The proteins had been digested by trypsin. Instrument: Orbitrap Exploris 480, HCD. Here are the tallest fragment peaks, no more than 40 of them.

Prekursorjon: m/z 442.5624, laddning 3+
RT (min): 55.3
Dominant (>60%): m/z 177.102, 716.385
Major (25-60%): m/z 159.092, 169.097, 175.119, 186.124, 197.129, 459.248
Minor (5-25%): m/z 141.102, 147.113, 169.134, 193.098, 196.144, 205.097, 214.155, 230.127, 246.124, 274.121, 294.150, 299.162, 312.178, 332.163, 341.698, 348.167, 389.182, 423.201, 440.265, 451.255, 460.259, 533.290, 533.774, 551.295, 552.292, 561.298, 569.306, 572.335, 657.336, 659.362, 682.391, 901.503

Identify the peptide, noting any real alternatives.
GFGYK(cam)GSIFHR, probability 0.90

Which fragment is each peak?
175.119: y1
312.178: y2
459.248: y3
230.127: y3(2+)
572.335: y4
659.362: y5
716.385: y6
901.503: y7
451.255: y7(2+)
561.298: y9(2+)
205.097: b2
552.292: y9-18(2+)
177.102: a2